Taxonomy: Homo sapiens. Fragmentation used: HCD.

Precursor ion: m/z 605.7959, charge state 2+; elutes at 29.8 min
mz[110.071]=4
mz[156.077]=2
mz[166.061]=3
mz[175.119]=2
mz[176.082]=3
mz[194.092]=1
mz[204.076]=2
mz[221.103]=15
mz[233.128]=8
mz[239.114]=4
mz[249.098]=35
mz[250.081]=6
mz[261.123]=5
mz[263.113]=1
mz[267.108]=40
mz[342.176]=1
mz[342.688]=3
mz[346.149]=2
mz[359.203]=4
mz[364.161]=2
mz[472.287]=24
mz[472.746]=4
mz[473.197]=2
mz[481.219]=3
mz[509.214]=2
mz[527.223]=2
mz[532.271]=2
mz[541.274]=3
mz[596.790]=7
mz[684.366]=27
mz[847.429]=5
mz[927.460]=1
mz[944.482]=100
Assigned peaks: 175.119 is y1; 359.203 is y3; 472.287 is y4; 684.366 is y6; 342.688 is y6++; 847.429 is y7; 944.482 is y8; 472.746 is y8++; 541.274 is y9++; 267.108 is b2; 364.161 is b3; 527.223 is b4; 342.176 is y3-NH3; 927.460 is y8-NH3; 532.271 is y9-H2O++; 249.098 is b2-H2O; 346.149 is b3-H2O; 509.214 is b4-H2O; 239.114 is a2; 596.790 is precursor-H2O++; 233.128 is internal-PY-CO; 261.123 is internal-PY; 110.071 is H immonium
Best hit: EHPYPDLPSR [firm]
Modifications: none | Molecular formula: C54H79N15O17 | Mass error: -0.5 ppm | Bonds covered: 7 of 9 | Observed mass: 1209.577 Da